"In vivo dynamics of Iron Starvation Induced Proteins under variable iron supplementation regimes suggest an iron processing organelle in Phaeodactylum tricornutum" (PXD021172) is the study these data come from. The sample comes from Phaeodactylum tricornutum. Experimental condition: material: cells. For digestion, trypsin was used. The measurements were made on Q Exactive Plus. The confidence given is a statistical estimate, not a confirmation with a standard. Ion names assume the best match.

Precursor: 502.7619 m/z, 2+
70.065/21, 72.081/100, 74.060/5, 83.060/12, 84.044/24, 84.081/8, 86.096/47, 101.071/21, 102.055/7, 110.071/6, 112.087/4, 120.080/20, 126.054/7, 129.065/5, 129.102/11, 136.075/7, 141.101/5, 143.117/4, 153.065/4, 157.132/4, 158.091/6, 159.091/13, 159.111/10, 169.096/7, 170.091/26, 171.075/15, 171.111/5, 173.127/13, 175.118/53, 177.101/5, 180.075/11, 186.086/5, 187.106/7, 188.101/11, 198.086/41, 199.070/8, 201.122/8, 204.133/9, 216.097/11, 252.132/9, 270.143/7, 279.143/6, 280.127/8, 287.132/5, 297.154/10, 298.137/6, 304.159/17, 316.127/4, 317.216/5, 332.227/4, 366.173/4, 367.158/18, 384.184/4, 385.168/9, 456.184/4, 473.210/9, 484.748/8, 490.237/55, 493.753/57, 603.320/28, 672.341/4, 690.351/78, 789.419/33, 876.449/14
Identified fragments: 175.118 = y1, 304.159 = y2, 490.237 = y3, 603.320 = y4, 690.351 = y5, 789.419 = y6, 876.449 = y7, 216.097 = b2, 158.091 = y1-NH3, 287.132 = y2-NH3, 473.210 = y3-NH3, 672.341 = y5-H2O, 198.086 = b2-H2O, 199.070 = b2-NH3, 297.154 = b3-H2O, 298.137 = b3-NH3, 384.184 = b4-H2O, 385.168 = b4-NH3, 101.071 = a1, 188.101 = a2, 493.753 = prec-H2O(2+), 159.111 = internal-SV-CO, 169.096 = internal-SV-H2O, 173.127 = internal-SL-CO, 187.106 = internal-SV, 201.122 = internal-SL, 316.127 = internal-WE, 72.081 = imm(V), 84.044 = imm(E-H2O), 86.096 = imm(L/I), 102.055 = imm(E), 112.087 = imm(R-NH3), 159.091 = imm(W)
Top hit: QSVSLWER
Conf.: very strong
Mods: none | Elemental formula: C44H69N13O14 | Error: +0.6 ppm | Bond coverage: 7 of 7 | From protein: Photosystem II protein D1 (psbA, A0T0G9) | Measured neutral mass: 1003.509 Da